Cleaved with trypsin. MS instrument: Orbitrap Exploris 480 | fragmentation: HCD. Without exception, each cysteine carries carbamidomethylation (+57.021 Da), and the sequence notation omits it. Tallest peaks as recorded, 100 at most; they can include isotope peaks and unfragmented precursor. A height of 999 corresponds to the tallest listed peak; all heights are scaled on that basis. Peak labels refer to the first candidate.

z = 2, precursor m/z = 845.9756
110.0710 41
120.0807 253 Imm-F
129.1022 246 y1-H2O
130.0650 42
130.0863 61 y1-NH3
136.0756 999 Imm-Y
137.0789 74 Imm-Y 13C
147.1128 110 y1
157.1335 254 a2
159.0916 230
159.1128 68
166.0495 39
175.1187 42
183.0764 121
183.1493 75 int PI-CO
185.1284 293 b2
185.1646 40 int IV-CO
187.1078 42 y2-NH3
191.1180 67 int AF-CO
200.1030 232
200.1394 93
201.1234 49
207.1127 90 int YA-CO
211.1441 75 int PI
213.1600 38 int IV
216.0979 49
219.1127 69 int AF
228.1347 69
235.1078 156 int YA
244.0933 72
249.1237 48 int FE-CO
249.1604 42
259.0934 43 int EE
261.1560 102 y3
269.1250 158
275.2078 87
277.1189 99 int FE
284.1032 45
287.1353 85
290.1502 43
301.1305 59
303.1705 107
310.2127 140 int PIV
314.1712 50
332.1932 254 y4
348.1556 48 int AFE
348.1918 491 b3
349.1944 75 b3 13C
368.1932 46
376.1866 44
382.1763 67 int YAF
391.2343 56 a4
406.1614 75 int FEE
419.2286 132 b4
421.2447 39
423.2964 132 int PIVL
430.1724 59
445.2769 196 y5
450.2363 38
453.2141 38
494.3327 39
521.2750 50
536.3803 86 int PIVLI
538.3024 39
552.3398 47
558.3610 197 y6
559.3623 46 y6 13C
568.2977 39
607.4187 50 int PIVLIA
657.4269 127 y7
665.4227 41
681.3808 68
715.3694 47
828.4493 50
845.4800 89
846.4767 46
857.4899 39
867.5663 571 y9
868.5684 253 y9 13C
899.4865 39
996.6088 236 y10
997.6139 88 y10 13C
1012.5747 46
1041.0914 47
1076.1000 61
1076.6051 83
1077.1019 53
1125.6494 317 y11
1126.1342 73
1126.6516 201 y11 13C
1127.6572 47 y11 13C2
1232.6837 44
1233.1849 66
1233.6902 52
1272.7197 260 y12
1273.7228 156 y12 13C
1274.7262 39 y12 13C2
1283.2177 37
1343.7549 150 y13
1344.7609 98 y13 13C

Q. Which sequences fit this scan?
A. ALYAFEEPIVLIAGGK
ID confidence: confident

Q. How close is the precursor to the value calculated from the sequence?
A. Computed m/z 845.9744, giving +1.5 ppm error.

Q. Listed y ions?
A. y1, y3, y4, y5, y6, y7, y9, y10, y11, y12 and y13.